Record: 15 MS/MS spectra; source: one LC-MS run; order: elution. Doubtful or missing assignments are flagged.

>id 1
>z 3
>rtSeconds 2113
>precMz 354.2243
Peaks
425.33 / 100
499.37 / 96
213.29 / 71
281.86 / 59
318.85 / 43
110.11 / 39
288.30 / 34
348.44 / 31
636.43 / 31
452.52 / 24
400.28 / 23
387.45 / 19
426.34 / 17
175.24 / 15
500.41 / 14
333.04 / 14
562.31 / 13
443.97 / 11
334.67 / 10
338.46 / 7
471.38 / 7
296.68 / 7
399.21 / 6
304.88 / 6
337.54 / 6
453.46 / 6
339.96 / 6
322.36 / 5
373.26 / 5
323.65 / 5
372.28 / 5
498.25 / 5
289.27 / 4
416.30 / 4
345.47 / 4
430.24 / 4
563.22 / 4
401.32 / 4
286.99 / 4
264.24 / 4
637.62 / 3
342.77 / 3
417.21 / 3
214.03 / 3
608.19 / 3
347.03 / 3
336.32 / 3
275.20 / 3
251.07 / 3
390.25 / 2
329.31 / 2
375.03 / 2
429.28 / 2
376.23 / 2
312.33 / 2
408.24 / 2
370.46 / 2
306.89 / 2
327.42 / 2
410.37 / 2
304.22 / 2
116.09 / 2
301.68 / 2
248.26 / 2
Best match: [+229.1629]-GLVHHLR, probability 0.99
Modified residues: a TMT 6/10/11-plex tag on the N-terminus
Precursor error: +0.6 ppm
Species: Paratrimastix pyriformis
Assignments:
- 175.24: y1
- 288.30: y2
- 425.33: y3
- 213.29: y3 2+
- 562.31: y4
- 281.86: y4 2+
- 400.28: b2
- 499.37: b3
- 636.43: b4
- 318.85: b4 2+
- 387.45: b5 2+
- 443.97: b6 2+
- 408.24: y3-NH3
- 372.28: a2
- 471.38: a3
- 348.44: p-H2O 3+
- 110.11: immonium H
- 401.32: b2 isotope
- 426.34: y3 isotope
- 500.41: b3 isotope
- 563.22: y4 isotope
- 637.62: b4 isotope

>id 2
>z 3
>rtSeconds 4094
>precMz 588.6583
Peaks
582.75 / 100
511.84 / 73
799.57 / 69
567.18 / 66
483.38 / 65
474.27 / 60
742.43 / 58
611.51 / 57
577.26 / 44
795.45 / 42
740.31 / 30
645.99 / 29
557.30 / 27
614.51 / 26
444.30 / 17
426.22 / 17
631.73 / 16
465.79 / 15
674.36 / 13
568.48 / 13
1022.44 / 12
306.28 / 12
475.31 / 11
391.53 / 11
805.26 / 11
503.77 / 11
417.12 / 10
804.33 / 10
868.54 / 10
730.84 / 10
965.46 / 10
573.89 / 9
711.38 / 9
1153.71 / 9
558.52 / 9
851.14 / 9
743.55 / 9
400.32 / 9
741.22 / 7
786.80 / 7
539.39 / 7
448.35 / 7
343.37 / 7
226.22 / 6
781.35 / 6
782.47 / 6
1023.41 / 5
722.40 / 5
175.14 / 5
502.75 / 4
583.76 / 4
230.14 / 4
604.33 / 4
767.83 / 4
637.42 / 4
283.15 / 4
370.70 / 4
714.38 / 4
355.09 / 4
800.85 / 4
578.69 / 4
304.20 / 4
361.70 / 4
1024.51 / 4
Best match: [+229.1629]-ITIGQGPQEHGLER, probability 0.99
Modified residues: a TMT 6/10/11-plex tag on the N-terminus
Precursor error: +0.1 ppm
Species: Paratrimastix pyriformis
Assignments:
- 175.14: y1
- 304.20: y2
- 417.12: y3
- 474.27: y4
- 611.51: y5
- 306.28: y5 2+
- 740.31: y6
- 370.70: y6 2+
- 868.54: y7
- 965.46: y8
- 483.38: y8 2+
- 1022.44: y9
- 511.84: y9 2+
- 604.33: y11 2+
- 711.38: y13 2+
- 343.37: b1
- 444.30: b2
- 557.30: b3
- 614.51: b4
- 742.43: b5
- 799.57: b6
- 1153.71: b9
- 577.26: b9 2+
- 645.99: b10 2+
- 674.36: b11 2+
- 730.84: b12 2+
- 795.45: b13 2+
- 502.75: y9-H2O 2+
- 539.39: b3-H2O
- 568.48: b9-H2O 2+
- 400.32: b6 2+ or y3-NH3
- 582.75: p-H2O 3+
- 475.31: y4 isotope
- 741.22: y6 isotope
- 743.55: b5 isotope
- 1023.41: y9 isotope

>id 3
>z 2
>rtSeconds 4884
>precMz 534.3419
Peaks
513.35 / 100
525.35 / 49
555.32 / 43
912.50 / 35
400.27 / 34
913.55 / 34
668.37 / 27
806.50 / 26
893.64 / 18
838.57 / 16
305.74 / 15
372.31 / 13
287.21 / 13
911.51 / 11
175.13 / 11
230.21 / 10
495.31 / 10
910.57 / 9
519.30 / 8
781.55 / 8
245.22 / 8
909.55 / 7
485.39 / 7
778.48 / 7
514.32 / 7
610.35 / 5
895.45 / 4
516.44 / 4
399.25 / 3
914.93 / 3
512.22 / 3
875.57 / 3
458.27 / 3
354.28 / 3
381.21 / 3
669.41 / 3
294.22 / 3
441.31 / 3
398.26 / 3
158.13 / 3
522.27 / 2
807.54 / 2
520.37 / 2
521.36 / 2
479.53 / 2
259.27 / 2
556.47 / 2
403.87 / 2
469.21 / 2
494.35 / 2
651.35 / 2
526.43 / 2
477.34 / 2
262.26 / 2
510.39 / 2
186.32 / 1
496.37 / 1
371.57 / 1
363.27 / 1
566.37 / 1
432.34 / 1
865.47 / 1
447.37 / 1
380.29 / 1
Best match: [+229.1629]-GILPPVSR, probability 0.99
Modified residues: a TMT 6/10/11-plex tag on the N-terminus
Precursor error: -0.9 ppm
Species: Paratrimastix pyriformis
Assignments:
- 175.13: y1
- 458.27: y4
- 555.32: y5
- 668.37: y6
- 781.55: y7
- 287.21: b1
- 400.27: b2
- 513.35: b3
- 610.35: b4
- 806.50: b6
- 893.64: b7
- 158.13: y1-NH3
- 245.22: y2-NH3
- 441.31: y4-NH3
- 495.31: b3-H2O
- 875.57: b7-H2O
- 372.31: a2
- 485.39: a3
- 525.35: p-H2O 2+
- 496.37: b3-H2O isotope
- 514.32: b3 isotope
- 556.47: y5 isotope
- 669.41: y6 isotope
- 807.54: b6 isotope

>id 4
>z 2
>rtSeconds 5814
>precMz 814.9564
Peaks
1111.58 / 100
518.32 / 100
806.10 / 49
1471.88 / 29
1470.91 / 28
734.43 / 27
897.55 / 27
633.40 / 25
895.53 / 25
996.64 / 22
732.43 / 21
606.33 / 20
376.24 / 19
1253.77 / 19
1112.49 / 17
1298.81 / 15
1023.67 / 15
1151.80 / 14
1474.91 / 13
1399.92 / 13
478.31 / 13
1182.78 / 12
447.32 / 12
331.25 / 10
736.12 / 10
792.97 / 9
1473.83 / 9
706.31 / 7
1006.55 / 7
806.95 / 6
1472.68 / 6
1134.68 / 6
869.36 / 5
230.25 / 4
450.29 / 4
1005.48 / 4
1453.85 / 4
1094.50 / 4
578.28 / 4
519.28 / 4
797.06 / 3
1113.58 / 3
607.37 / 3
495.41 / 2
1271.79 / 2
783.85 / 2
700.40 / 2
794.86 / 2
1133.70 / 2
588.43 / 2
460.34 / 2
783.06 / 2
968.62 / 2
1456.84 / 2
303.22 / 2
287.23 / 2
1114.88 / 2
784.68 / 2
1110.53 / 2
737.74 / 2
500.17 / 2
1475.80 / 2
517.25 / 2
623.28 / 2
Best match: [+229.1629]-TFQQYVDAAK[+229.1629], probability 0.99
Modified residues: a TMT 6/10/11-plex tag on the N-terminus and a TMT 6/10/11-plex tag on K10
Precursor error: +0.4 ppm
Species: Paratrimastix pyriformis
Assignments:
- 376.24: y1
- 447.32: y2
- 518.32: y3
- 633.40: y4
- 732.43: y5
- 895.53: y6
- 1023.67: y7
- 1151.80: y8
- 1298.81: y9
- 331.25: b1
- 478.31: b2
- 606.33: b3
- 734.43: b4
- 897.55: b5
- 996.64: b6
- 1111.58: b7
- 1182.78: b8
- 1253.77: b9
- 1005.48: y7-H2O
- 1006.55: y7-NH3
- 1133.70: y8-H2O
- 1134.68: y8-NH3
- 460.34: b2-H2O
- 588.43: b3-H2O
- 1094.50: b7-NH3
- 303.22: a1
- 450.29: a2
- 578.28: a3
- 706.31: a4
- 968.62: a6
- 806.10: p-H2O 2+
- 519.28: y3 isotope
- 607.37: b3 isotope
- 1112.49: b7 isotope

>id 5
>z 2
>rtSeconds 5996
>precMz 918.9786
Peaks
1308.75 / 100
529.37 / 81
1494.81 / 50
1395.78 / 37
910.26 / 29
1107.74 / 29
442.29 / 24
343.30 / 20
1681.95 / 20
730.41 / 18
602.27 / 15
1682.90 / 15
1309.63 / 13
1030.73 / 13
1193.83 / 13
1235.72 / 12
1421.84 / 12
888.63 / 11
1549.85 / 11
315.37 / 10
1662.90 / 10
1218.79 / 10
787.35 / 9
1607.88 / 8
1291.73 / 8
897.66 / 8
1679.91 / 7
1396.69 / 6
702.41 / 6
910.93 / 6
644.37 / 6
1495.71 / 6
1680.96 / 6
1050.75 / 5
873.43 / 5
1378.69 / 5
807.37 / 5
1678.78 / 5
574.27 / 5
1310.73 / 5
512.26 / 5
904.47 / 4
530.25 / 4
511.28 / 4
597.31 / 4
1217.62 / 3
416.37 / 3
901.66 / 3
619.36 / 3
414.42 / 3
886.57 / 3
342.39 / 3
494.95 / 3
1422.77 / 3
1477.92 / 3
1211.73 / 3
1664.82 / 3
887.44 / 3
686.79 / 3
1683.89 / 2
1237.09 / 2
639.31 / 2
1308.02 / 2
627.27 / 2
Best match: [+229.1629]-IVC[+57.0215]QGENYDLQLR, probability 0.99
Modified residues: a TMT 6/10/11-plex tag on the N-terminus and carbamidomethylation on C3
Precursor error: +1.3 ppm
Species: Paratrimastix pyriformis
Assignments:
- 416.37: y3
- 529.37: y4
- 644.37: y5
- 807.37: y6
- 1050.75: y8
- 1107.74: y9
- 1235.72: y10
- 1395.78: y11
- 1494.81: y12
- 343.30: b1
- 442.29: b2
- 602.27: b3
- 730.41: b4
- 787.35: b5
- 1030.73: b7
- 1193.83: b8
- 1308.75: b9
- 1421.84: b10
- 1549.85: b11
- 1662.90: b12
- 904.47: y7-NH3
- 1217.62: y10-H2O
- 1218.79: y10-NH3
- 1378.69: y11-NH3
- 1291.73: b9-NH3
- 315.37: a1
- 414.42: a2
- 702.41: a4
- 888.63: a6
- 910.26: p-H2O 2+
- 530.25: y4 isotope
- 1309.63: b9 isotope
- 1396.69: y11 isotope
- 1422.77: b10 isotope
- 1495.71: y12 isotope

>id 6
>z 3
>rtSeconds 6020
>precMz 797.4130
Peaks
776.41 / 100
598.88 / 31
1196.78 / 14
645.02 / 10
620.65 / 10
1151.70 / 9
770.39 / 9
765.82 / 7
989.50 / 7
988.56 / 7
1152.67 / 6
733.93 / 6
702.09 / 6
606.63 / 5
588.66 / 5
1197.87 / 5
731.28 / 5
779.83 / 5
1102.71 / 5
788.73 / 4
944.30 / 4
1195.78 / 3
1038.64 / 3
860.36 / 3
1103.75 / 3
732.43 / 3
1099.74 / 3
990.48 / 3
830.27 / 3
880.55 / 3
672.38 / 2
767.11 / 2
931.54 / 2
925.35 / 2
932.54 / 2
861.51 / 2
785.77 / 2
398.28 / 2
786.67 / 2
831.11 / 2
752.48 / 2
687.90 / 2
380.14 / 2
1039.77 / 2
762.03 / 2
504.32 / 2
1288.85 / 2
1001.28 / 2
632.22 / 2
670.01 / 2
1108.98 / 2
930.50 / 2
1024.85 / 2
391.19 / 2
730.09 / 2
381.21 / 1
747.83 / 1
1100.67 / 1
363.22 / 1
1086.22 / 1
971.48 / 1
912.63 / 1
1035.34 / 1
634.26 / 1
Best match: [+229.1629]-LAEEM[+15.9949]LGLHYQEVQISER, probability 0.99
Modified residues: a TMT 6/10/11-plex tag on the N-terminus and oxidation on M5
Precursor error: +0.9 ppm
Species: Paratrimastix pyriformis
Assignments:
- 731.28: y6
- 988.56: y8
- 1151.70: y9
- 645.02: y10 2+
- 672.38: b4
- 989.50: b7
- 1102.71: b8
- 620.65: b9 2+
- 765.82: b11 2+
- 944.30: b14 2+
- 732.43: y6 isotope
- 990.48: b7 isotope
- 1103.75: b8 isotope
- 1152.67: y9 isotope

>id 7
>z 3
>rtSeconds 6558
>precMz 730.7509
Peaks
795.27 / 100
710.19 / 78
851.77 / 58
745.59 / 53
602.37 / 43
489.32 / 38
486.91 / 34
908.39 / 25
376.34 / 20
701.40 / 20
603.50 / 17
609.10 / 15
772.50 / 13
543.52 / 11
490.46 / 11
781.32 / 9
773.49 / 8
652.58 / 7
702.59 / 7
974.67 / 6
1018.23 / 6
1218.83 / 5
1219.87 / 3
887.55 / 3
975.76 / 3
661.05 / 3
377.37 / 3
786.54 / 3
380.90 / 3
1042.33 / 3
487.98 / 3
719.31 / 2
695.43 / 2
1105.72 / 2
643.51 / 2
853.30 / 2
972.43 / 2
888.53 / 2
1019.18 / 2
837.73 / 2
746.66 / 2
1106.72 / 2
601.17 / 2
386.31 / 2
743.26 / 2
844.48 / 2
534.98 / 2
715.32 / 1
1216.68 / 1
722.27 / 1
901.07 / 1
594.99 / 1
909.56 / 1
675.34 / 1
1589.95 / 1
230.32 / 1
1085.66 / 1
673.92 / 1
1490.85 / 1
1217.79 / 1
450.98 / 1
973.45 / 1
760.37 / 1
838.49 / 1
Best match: [+229.1629]-RPYNPDLMSDAVILK[+229.1629], probability 0.99
Modified residues: a TMT 6/10/11-plex tag on the N-terminus and a TMT 6/10/11-plex tag on K15
Precursor error: +1.1 ppm
Species: Paratrimastix pyriformis
Assignments:
- 376.34: y1
- 489.32: y2
- 602.37: y3
- 701.40: y4
- 772.50: y5
- 887.55: y6
- 974.67: y7
- 1105.72: y8
- 1218.83: y9
- 380.90: b4 2+
- 972.43: b6
- 486.91: b6 2+
- 1085.66: b7
- 543.52: b7 2+
- 1216.68: b8
- 609.10: b8 2+
- 652.58: b9 2+
- 710.19: b10 2+
- 745.59: b11 2+
- 795.27: b12 2+
- 851.77: b13 2+
- 908.39: b14 2+
- 643.51: b9-H2O 2+
- 377.37: y1 isotope
- 490.46: y2 isotope
- 603.50: y3 isotope
- 702.59: y4 isotope
- 773.49: y5 isotope
- 888.53: y6 isotope
- 973.45: b6 isotope
- 975.76: y7 isotope
- 1106.72: y8 isotope
- 1217.79: b8 isotope
- 1219.87: y9 isotope

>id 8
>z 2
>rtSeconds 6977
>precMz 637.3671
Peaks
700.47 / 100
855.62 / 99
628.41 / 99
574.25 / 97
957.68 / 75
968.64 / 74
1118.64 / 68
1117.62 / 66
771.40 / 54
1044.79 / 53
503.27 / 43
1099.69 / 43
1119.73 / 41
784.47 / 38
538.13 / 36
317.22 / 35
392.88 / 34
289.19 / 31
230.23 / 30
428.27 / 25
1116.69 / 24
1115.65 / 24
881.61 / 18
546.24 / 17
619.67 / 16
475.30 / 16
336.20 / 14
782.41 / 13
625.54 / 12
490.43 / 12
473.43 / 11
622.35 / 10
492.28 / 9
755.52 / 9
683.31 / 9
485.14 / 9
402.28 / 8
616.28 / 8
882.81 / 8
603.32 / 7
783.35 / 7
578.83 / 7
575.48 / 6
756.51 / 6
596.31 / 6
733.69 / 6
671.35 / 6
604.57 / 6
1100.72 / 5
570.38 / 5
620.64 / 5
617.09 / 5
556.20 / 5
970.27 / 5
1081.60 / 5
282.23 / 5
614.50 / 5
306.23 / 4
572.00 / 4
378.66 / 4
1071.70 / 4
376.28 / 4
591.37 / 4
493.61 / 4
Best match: [+229.1629]-SWAPIAIMR, probability 0.99
Modified residues: a TMT 6/10/11-plex tag on the N-terminus
Precursor error: -1.5 ppm
Species: Paratrimastix pyriformis
Assignments:
- 306.23: y2
- 490.43: y4
- 603.32: y5
- 700.47: y6
- 771.40: y7
- 957.68: y8
- 317.22: b1
- 503.27: b2
- 574.25: b3
- 671.35: b4
- 784.47: b5
- 855.62: b6
- 968.64: b7
- 1099.69: b8
- 402.28: y3-NH3
- 556.20: b3-H2O
- 1081.60: b8-H2O
- 289.19: a1
- 475.30: a2
- 546.24: a3
- 1071.70: a8
- 628.41: p-H2O 2+
- 1100.72: b8 isotope

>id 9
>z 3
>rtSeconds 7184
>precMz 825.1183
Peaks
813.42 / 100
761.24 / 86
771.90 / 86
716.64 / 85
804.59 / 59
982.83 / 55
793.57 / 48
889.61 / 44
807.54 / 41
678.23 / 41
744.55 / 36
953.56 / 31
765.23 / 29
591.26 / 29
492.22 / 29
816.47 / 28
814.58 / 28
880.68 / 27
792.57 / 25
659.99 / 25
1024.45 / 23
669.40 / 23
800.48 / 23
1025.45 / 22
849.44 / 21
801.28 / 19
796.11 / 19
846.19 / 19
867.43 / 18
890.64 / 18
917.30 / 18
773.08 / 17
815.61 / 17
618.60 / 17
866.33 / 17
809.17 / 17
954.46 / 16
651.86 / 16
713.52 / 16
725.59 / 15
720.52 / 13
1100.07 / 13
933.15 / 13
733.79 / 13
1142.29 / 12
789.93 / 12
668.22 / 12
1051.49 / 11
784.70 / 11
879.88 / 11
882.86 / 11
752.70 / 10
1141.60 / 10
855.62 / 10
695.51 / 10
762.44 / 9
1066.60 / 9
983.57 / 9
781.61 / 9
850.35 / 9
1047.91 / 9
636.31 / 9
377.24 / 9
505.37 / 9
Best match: [+229.1629]-TAPTLTPNPITLASTSSVDTTR, probability 0.99
Modified residues: a TMT 6/10/11-plex tag on the N-terminus
Precursor error: +2.3 ppm
Species: Paratrimastix pyriformis
Assignments:
- 377.24: y3
- 492.22: y4
- 591.26: y5
- 678.23: y6
- 765.23: y7
- 866.33: y8
- 953.56: y9
- 1024.45: y10
- 713.52: b5
- 725.59: b12 2+
- 761.24: b13 2+
- 804.59: b14 2+
- 716.64: b12-H2O 2+
- 889.61: b16-H2O 2+
- 982.83: b18-H2O 2+
- 954.46: y9 isotope

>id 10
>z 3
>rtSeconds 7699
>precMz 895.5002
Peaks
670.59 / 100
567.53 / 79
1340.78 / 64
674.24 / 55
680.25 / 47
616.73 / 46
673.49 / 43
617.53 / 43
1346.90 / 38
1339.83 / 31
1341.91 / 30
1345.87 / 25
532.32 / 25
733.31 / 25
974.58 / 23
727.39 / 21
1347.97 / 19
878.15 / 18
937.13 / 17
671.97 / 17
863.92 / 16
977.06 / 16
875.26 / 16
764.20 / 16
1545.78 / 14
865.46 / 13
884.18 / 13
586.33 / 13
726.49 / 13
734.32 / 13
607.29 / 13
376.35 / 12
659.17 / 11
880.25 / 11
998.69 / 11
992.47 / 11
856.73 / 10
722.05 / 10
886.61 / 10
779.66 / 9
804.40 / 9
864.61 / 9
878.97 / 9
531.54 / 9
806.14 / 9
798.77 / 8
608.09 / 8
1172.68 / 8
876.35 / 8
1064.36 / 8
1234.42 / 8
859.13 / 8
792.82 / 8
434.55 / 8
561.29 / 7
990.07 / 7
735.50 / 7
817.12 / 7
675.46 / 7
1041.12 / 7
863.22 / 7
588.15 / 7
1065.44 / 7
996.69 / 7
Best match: [+229.1629]-LFATSAQGGAVIPAPQAAAPMEK[+229.1629], probability 0.90
Modified residues: a TMT 6/10/11-plex tag on the N-terminus and a TMT 6/10/11-plex tag on K23
Precursor error: +0.5 ppm
Species: Paratrimastix pyriformis
Assignments:
- 376.35: y1
- 733.31: y4
- 804.40: y5
- 875.26: y6
- 586.33: y9 2+
- 1339.83: y11
- 670.59: y11 2+
- 727.39: y12 2+
- 561.29: b3
- 567.53: b10 2+
- 616.73: b11 2+
- 1345.87: b12
- 673.49: b12 2+
- 722.05: b13 2+
- 806.14: b15 2+
- 734.32: y4 isotope
- 876.35: y6 isotope

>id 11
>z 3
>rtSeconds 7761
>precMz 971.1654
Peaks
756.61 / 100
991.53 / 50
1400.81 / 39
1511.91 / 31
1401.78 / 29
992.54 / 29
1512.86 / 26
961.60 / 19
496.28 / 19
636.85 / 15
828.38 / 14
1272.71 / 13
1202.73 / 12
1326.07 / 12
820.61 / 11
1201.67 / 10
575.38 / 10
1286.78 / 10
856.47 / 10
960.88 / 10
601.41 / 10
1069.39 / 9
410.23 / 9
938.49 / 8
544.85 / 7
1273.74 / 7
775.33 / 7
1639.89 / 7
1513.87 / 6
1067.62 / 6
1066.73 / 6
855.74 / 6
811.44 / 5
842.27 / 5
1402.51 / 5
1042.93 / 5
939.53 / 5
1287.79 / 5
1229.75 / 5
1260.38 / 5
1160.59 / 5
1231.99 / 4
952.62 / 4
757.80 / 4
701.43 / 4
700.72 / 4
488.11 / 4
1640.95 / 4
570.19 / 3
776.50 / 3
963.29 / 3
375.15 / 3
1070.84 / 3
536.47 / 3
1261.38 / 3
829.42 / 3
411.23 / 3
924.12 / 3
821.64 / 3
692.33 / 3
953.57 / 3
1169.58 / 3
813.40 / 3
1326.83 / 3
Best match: [+229.1629]-GGPEGSNYPIAQPQGYQYSLSLLSR, probability 0.99
Modified residues: a TMT 6/10/11-plex tag on the N-terminus
Precursor error: +1.0 ppm
Species: Paratrimastix pyriformis
Assignments:
- 375.15: y3
- 575.38: y5
- 938.49: y8
- 1066.73: y9
- 1229.75: y10
- 1286.78: y11
- 1511.91: y13
- 756.61: y13 2+
- 1639.89: y14
- 820.61: y14 2+
- 960.88: y17 2+
- 828.38: b7
- 991.53: b8
- 496.28: b8 2+
- 1201.67: b10
- 601.41: b10 2+
- 1272.71: b11
- 636.85: b11 2+
- 1400.81: b12
- 813.40: b14 2+
- 1069.39: b18 2+
- 1326.07: b23 2+
- 1260.38: b22-H2O 2+
- 829.42: b7 isotope
- 939.53: y8 isotope
- 992.54: b8 isotope
- 1273.74: b11 isotope
- 1287.79: y11 isotope
- 1401.78: b12 isotope
- 1512.86: y13 isotope
- 1640.95: y14 isotope

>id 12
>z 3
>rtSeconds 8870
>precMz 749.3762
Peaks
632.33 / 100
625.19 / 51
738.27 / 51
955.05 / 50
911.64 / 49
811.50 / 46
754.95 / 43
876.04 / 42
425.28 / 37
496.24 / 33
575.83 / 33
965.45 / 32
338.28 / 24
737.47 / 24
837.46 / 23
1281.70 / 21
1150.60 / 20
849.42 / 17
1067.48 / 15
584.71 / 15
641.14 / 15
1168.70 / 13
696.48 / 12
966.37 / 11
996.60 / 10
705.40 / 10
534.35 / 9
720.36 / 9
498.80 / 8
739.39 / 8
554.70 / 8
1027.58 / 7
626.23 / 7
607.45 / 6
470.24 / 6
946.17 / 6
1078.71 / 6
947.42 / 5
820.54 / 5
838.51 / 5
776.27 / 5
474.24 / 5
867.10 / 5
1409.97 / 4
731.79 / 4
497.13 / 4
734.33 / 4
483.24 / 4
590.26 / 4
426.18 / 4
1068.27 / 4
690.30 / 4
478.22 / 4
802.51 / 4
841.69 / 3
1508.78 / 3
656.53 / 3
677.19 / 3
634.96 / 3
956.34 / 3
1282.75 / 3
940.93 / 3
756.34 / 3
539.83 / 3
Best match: [+229.1629]-GTC[+57.0215]WDFATIQVLEASYR, probability 0.99
Modified residues: a TMT 6/10/11-plex tag on the N-terminus and carbamidomethylation on C3
Precursor error: +1.2 ppm
Species: Paratrimastix pyriformis
Assignments:
- 338.28: y2
- 425.28: y3
- 496.24: y4
- 625.19: y5
- 738.27: y6
- 837.46: y7
- 965.45: y8
- 483.24: y8 2+
- 1078.71: y9
- 539.83: y9 2+
- 590.26: y10 2+
- 734.33: b4
- 849.42: b5
- 996.60: b6
- 498.80: b6 2+
- 1067.48: b7
- 534.35: b7 2+
- 1168.70: b8
- 584.71: b8 2+
- 1281.70: b9
- 641.14: b9 2+
- 705.40: b10 2+
- 1508.78: b11
- 754.95: b11 2+
- 811.50: b12 2+
- 876.04: b13 2+
- 911.64: b14 2+
- 955.05: b15 2+
- 478.22: y4-H2O
- 607.45: y5-H2O
- 720.36: y6-H2O
- 820.54: y7-NH3
- 474.24: y8-H2O 2+
- 1150.60: b8-H2O
- 575.83: b8-H2O 2+
- 632.33: b9-H2O 2+
- 696.48: b10-H2O 2+
- 802.51: b12-H2O 2+
- 867.10: b13-H2O 2+
- 946.17: b15-H2O 2+
- 1027.58: b16-H2O 2+
- 426.18: y3 isotope
- 497.13: y4 isotope
- 626.23: y5 isotope
- 739.39: y6 isotope
- 838.51: y7 isotope
- 966.37: y8 isotope
- 1282.75: b9 isotope

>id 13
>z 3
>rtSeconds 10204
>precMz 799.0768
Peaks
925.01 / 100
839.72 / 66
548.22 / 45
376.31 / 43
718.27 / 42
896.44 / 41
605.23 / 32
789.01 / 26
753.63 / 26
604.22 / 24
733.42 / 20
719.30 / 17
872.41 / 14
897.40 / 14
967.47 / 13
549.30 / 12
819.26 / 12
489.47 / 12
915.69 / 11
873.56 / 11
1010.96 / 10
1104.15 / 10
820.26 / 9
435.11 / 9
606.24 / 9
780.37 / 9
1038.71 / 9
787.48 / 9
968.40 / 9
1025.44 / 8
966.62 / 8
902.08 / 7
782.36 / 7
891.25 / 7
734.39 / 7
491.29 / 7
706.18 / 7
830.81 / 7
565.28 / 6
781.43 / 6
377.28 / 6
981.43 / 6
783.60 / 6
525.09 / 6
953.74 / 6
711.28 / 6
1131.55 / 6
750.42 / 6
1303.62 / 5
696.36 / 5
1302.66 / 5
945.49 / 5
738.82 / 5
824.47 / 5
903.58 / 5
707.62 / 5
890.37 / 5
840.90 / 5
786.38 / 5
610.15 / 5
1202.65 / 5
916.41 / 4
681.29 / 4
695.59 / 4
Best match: [+42.0106]-MM[+15.9949]NLGITADPAALAAYEDLK[+229.1629], probability 0.60; or [+42.0106]-M[+15.9949]MNLGITADPAALAAYEDLK[+229.1629], probability 0.40
Positional isomers that this scan does not fully resolve.
Species: Paratrimastix pyriformis
Assignments, assuming the first:
- 376.31: y1
- 489.47: y2
- 604.22: y3
- 733.42: y4
- 896.44: y5
- 967.47: y6
- 753.63: y12 2+
- 789.01: y13 2+
- 839.72: y14 2+
- 435.11: b3
- 548.22: b4
- 605.23: b5
- 718.27: b6
- 819.26: b7
- 890.37: b8
- 750.42: b15 2+
- 1010.96: b19 2+
- 915.69: y16-H2O 2+
- 872.41: b8-H2O
- 780.37: y13-NH3 2+ or y13-H2O 2+
- 377.28: y1 isotope
- 549.30: b4 isotope
- 606.24: b5 isotope
- 719.30: b6 isotope
- 734.39: y4 isotope
- 897.40: y5 isotope
- 968.40: y6 isotope

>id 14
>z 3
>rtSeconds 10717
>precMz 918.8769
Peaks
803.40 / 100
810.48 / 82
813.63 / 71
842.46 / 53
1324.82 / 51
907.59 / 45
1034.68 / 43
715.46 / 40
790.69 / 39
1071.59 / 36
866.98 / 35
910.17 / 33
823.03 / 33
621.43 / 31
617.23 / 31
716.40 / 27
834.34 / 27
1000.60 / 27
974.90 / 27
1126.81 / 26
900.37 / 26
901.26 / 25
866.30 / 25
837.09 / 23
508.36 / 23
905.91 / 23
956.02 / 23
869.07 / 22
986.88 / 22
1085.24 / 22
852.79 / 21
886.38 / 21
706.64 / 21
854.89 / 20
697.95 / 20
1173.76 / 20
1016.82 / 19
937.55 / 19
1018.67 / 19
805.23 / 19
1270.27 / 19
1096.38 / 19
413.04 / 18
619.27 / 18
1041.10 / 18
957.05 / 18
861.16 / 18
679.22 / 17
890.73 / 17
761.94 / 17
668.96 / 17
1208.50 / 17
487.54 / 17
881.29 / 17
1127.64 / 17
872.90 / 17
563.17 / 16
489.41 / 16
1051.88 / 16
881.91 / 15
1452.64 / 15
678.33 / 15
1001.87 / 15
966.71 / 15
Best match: [+229.1629]-EVASVAVWGPVPTPLVIPLNPLTR, probability 0.90
Modified residues: a TMT 6/10/11-plex tag on the N-terminus
Precursor error: +1.5 ppm
Species: Paratrimastix pyriformis
Assignments:
- 810.48: y7
- 617.23: y11 2+
- 842.46: y16 2+
- 715.46: b5
- 1071.59: b8
- 1324.82: b11
- 761.94: b13 2+
- 866.98: b15 2+
- 907.59: b16-H2O 2+

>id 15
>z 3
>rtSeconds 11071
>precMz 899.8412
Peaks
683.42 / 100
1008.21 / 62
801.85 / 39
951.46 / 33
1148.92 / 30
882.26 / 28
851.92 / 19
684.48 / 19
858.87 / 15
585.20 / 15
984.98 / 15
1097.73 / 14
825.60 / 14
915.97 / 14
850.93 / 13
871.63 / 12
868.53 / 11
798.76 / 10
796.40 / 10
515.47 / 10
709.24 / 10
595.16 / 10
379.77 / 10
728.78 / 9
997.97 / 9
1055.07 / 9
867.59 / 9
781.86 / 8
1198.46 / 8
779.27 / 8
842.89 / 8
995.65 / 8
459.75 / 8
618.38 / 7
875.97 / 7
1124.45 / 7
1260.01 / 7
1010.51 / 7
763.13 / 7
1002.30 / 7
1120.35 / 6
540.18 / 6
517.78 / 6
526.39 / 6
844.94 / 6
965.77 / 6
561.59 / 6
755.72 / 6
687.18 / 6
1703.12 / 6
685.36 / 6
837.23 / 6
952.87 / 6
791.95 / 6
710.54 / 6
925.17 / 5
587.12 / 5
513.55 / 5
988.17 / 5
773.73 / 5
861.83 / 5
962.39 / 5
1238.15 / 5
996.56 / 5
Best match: [+229.1629]-TEAGVALLLADGDFVEALPALVQR, probability 0.90
Modified residues: a TMT 6/10/11-plex tag on the N-terminus
Precursor error: +2.4 ppm
Species: Paratrimastix pyriformis
Assignments:
- 515.47: y4
- 683.42: y6
- 796.40: y7
- 867.59: y8
- 379.77: b6 2+
- 871.63: b7
- 1097.73: b9
- 585.20: b10 2+
- 728.78: b13 2+
- 801.85: b14 2+
- 851.92: b15 2+
- 915.97: b16 2+
- 951.46: b17 2+
- 1008.21: b18 2+
- 1148.92: b21 2+
- 1198.46: b22 2+
- 791.95: y15-H2O 2+
- 684.48: y6 isotope

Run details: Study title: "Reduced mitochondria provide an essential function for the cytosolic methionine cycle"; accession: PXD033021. Sample from Paratrimastix pyriformis. The study maps the subcellular proteome of the free-living anaerobic flagellate Paratrimastix pyriformis, which has reduced mitochondria, using LOPIT. Differential centrifugation fractions were TMT-labelled, pooled into one multiplex and split into high-pH reversed-phase fractions, to assign proteins to organelles including those of one-carbon folate metabolism. Sample conditions: material: cells; tmt channels: differential centrifugation subcellular fractions (LOPIT). Protein cleavage by trypsin. Fragmentation by CID; spectra measured on Orbitrap Fusion. Low-resolution MS/MS; allow 0.5 m/z on fragment masses.